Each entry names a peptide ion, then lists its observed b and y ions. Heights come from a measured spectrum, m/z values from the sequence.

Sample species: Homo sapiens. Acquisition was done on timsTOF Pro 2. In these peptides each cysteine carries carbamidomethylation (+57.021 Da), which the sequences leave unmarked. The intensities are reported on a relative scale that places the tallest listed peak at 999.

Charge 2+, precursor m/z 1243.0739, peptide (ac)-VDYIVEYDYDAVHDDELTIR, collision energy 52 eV
```text
420.177	799 b3+;
502.335	699 y4+;
533.261	200 b4+;
631.377	220 y5+;
632.329	999 b5+;
861.431	440 y7+;
998.490	839 y8+
```

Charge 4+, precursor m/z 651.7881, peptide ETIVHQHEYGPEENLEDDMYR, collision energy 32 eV
```text
443.250	520 b4+;
469.223	422 y3+;
584.250	563 y4+;
699.277	999 y5+;
710.828	915 b12++;
775.350	310 b13++;
828.319	647 y6+;
832.371	295 b14++;
888.913	338 b15++;
941.403	915 y7+
```

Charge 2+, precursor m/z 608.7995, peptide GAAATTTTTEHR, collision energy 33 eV
```text
200.103	946 b3+;
271.140	850 b4+;
312.178	425 y2+;
372.188	850 b5+;
441.220	383 y3+;
473.235	266 b6+;
542.268	839 y4+;
643.316	797 y5+;
744.363	999 y6+;
845.411	967 y7+;
946.459	765 y8+;
1017.496	829 y9+;
1088.533	234 y10+
```

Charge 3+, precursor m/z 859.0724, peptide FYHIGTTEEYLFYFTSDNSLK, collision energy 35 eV
```text
311.139	524 b2+;
448.198	465 b3+;
456.227	514 y8++;
461.272	208 y4+;
537.759	791 y9++;
539.746	752 b9++;
561.282	267 b4+;
576.299	524 y5+;
611.293	435 y10++;
618.303	99 b5+;
621.277	880 b10++;
663.331	999 y6+;
667.835	534 y11++;
677.819	504 b11++;
719.351	257 b6+;
751.354	880 b12++;
764.378	761 y7+;
832.885	475 b13++;
911.447	930 y8+;
949.441	376 b8+;
1074.510	435 y9+;
1214.571	267 y20++;
1221.579	198 y10+;
1241.547	257 b10+;
1334.663	277 y11+;
1354.631	247 b11+
```

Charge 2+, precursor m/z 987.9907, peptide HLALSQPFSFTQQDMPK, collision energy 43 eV
```text
244.166	379 y2+;
251.150	999 b2+;
322.187	964 b3+;
375.206	172 y3+;
435.271	655 b4+;
522.303	930 b5+;
618.292	482 y5+;
650.362	568 b6+;
746.350	379 y6+;
747.415	413 b7+;
847.398	465 y7+;
981.515	190 b9+;
1325.620	172 y11+
```

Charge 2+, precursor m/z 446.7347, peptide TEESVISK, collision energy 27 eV
```text
231.098	626 b2+;
234.145	850 y2+;
347.229	716 y3+;
446.297	358 y4+;
533.329	492 y5+;
662.372	999 y6+;
791.415	343 y7+
```

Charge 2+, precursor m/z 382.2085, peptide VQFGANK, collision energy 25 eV
```text
228.134	260 b2+;
261.156	124 y2+;
332.193	313 y3+;
389.214	556 y4+;
536.283	999 y5+;
664.341	266 y6+
```

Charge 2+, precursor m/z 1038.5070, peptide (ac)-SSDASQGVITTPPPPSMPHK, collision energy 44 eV
```text
284.172	916 y2+;
381.224	999 y3+;
403.146	583 b4+;
675.258	437 b7+;
774.326	624 b8+;
887.411	437 b9+;
987.508	520 y9+
```

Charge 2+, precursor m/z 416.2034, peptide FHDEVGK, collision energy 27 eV
```text
204.134	106 y2+;
285.135	326 b2+;
303.203	104 y3+;
400.162	479 b3+;
432.245	163 y4+;
529.204	469 b4+;
547.272	999 y5+;
628.273	80 b5+;
684.331	245 y6+;
685.294	24 b6+
```

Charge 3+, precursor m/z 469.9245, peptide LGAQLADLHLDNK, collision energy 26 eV
```text
242.150	354 b3+;
261.156	480 y2+;
313.666	448 y5++;
370.208	417 b4+;
376.183	967 y3+;
427.722	315 y7++;
463.241	535 y8++;
483.293	228 b5+;
489.267	582 y4+;
519.783	590 y9++;
554.330	102 b6+;
574.309	338 b11++;
583.812	299 y10++;
619.330	559 y11++;
626.326	999 y5+;
647.841	677 y12++;
669.357	448 b7+;
739.410	417 y6+;
854.437	480 y7+;
925.474	850 y8+;
1038.558	79 y9+
```

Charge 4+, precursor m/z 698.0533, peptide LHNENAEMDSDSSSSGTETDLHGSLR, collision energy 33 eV
```text
251.150	620 b2+;
365.193	168 b3+;
375.235	357 y3+;
404.683	357 b7++;
432.257	343 y4+;
470.203	335 b8++;
494.236	335 b4+;
514.262	452 y9++;
527.717	445 b9++;
564.786	175 y10++;
569.315	539 y5+;
571.233	299 b10++;
593.297	445 y11++;
608.279	357 b5+;
628.746	321 b11++;
636.813	824 y12++;
672.262	277 b12++;
679.316	460 b6+;
680.329	474 y13++;
682.399	452 y6+;
723.845	663 y14++;
767.361	452 y15++;
808.358	999 b7+;
824.874	204 y16++;
868.390	153 y17++;
898.474	335 y8+;
925.904	350 y18++;
939.399	649 b8+;
991.424	102 y19++;
1027.517	292 y9+;
1054.403	73 b20++;
1054.426	204 b9+;
1128.564	190 y10+;
1141.458	182 b10+;
1185.586	73 y11+
```

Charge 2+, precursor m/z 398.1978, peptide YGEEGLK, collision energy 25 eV
```text
221.092	112 b2+;
260.197	85 y2+;
317.218	281 y3+;
350.135	99 b3+;
446.261	308 y4+;
536.199	104 b5+;
575.304	278 y5+;
632.325	999 y6+
```

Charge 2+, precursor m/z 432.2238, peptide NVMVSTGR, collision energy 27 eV
```text
214.119	325 b2+;
333.188	83 y3+;
345.159	204 b3+;
420.220	522 y4+;
519.289	651 y5+;
531.260	379 b5+;
632.307	83 b6+;
650.329	999 y6+;
749.397	220 y7+
```